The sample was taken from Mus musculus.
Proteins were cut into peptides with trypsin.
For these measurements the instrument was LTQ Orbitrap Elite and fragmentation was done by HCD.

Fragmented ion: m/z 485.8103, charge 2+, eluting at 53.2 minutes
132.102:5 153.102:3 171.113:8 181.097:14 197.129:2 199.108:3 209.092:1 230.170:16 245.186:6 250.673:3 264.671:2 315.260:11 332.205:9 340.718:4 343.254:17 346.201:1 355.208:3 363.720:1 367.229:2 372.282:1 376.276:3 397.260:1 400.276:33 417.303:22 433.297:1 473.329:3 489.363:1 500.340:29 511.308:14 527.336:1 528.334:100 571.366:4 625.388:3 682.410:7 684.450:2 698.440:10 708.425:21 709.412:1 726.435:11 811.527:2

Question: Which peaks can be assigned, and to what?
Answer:
- 132.102: y1 +L
- 245.186: y2 +L
- 343.254: b1 +(tmt)-I
- 400.276: b2 +G
- 528.334: b3 +Q
- 625.388: b4 +P
- 726.435: b5 +T
- 511.308: b3-NH3
- 708.425: b5-H2O
- 709.412: b5-NH3
- 315.260: a1
- 372.282: a2
- 500.340: a3
- 698.440: a5
- 171.113: int PT-CO
- 181.097: int PT-H2O
- 199.108: int PT
- 230.170: intact tag

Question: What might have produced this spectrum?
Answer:
1) (tmt)-IGQPTLL (prob. 0.99)

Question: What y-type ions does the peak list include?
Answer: y1 and y2.

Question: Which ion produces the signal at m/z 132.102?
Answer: m/z 132.102 = y1; the last residue (L), charge 1+.

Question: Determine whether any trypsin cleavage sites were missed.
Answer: There are none.